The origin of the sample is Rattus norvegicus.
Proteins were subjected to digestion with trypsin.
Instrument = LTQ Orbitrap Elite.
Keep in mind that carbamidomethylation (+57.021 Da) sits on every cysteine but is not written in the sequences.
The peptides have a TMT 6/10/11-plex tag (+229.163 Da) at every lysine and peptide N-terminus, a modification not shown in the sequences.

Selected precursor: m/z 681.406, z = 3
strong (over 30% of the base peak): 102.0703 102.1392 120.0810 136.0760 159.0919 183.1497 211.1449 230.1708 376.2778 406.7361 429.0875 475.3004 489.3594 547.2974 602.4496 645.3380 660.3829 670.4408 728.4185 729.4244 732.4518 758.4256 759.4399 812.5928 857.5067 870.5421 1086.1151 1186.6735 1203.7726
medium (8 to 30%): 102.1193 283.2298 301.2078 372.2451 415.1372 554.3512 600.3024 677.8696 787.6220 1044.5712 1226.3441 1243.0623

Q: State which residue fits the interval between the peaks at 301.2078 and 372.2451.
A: The difference is 71.0373, which corresponds to alanine (A), residue mass 71.0371.

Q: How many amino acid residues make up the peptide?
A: The peptide has 14 residues.

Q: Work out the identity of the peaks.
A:
| m/z | ion |
|---|---|
| 376.2778 | y1 |
| 489.3594 | y2 |
| 602.4496 | y3 |
| 812.5928 | y5 |
| 301.2078 | b1 |
| 372.2451 | b2 |
| 728.4185 | b5 |
| 1044.5712 | b8 |
| 159.0919 | immonium W |
| 230.1708 | intact tag |

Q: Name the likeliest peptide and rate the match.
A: AAQLDTSQWPLLLK, almost certain

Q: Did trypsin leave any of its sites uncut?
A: No, none.

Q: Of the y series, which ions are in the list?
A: y1, y2, y3 and y5.